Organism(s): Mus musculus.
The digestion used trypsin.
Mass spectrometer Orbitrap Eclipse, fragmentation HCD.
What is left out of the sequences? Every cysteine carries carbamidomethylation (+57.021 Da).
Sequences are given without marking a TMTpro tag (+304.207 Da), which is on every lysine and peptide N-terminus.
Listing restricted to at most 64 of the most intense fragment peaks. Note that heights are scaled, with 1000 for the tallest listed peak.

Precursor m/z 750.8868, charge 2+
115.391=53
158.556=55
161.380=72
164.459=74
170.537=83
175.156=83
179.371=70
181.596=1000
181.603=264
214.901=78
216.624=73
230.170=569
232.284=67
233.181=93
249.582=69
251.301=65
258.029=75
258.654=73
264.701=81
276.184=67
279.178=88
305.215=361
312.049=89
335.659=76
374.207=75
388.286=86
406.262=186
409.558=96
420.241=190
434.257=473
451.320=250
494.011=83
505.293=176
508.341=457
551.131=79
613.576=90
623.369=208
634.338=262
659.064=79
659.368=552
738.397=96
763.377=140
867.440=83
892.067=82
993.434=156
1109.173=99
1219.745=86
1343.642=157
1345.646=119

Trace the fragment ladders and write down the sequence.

At charge 2+, a precursor m/z of 750.8868 gives a neutral mass of 1499.759 Da.

Start at 19.018 (water plus a proton) and follow the y series from the C-terminus:
y1 451.320: +432.302 = K(+304.21)
y2 508.341: +57.021 = G
y3 623.369: +115.028 = D
y4 738.397: +115.028 = D
y5 867.440: +129.043 = E
Between the last y ion and the whole peptide (MH+): 633.33 = a stretch of undetermined residues

b series (read from the N-terminus; start 1.007, a proton):
b1 434.257: +433.250 = E with the terminal +304.21
b2 505.293: +71.036 = A
b3 634.338: +129.045 = E
b4 763.377: +129.039 = E
b6 993.434: +230.057 = tentatively D + D
From the last b ion to the whole peptide (MH+ - H2O): 489.32 = perhaps G + K(+304.21) (order unknown)

The match is the peptide EAEEDDGK. Its calculated mass is 1499.760 Da.

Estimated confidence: firm
What each peak is:
  305.215 whole tag
  406.262 a_1
  434.257 b_1
  451.320 y_1
  505.293 b_2
  508.341 y_2
  623.369 y_3
  634.338 b_3
  738.397 y_4
  763.377 b_4
  867.440 y_5
  993.434 b_6